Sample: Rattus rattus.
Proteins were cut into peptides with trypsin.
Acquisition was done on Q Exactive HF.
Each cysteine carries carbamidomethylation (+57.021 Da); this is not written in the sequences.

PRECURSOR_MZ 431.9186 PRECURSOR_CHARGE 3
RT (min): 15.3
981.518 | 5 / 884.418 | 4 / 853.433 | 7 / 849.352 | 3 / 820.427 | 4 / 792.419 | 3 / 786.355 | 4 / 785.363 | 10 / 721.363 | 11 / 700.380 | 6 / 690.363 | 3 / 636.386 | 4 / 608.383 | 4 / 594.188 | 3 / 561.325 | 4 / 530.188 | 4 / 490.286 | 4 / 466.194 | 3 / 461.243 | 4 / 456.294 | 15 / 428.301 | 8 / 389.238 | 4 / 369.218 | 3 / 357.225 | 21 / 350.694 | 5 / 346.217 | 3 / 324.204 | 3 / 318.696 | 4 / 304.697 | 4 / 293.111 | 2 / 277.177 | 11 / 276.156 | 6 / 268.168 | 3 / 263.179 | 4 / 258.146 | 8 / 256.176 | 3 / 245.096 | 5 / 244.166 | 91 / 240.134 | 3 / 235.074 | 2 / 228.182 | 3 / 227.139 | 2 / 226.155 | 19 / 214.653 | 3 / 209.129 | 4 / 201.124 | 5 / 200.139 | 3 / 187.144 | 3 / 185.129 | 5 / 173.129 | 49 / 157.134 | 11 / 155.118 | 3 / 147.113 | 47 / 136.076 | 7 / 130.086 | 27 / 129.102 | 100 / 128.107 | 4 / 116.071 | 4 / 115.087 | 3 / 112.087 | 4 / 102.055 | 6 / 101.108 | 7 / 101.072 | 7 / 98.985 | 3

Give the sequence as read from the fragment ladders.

Charge 3+ and m/z 431.9186 put the neutral mass of the precursor at 1292.734 Da.

The y ions, taken from the C-terminus, build up from water plus a proton (19.018):
y1 147.113: +128.095 = K
y2 276.156: +129.043 = E
y3 389.238: +113.082 = L/I
y4 490.286: +101.048 = T
y5 561.325: +71.039 = A
y6 690.363: +129.038 = E
y7 853.433: +163.070 = Y
y8 981.518: +128.085 = K
From the last y ion to the intact peptide (MH+): 312.22 = residues not identified by this step

The steps fix [312.22 Da]KYEATLEK, where a mass stands for residues that they leave open. Any L could be I.

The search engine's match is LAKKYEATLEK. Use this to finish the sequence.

312.22: LAK, 312.216 by calculation
The whole peptide comes to 1292.734 Da, against 1292.734 measured.

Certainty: secure, 99%
Labelled peaks: {"K immonium": 101.108, "E immonium": 102.055, "y(1)-H2O": 129.102, "y(1)-NH3": 130.086, "Y immonium": 136.076, "y(1)": 147.113, "a(2)": 157.134, "b(2)": 185.129, "y(2)-H2O": 258.146, "y(2)": 276.156, "y(3)": 389.238, "y(4)": 490.286, "y(5)": 561.325, "y(6)": 690.363, "y(7)": 853.433, "y(8)": 981.518}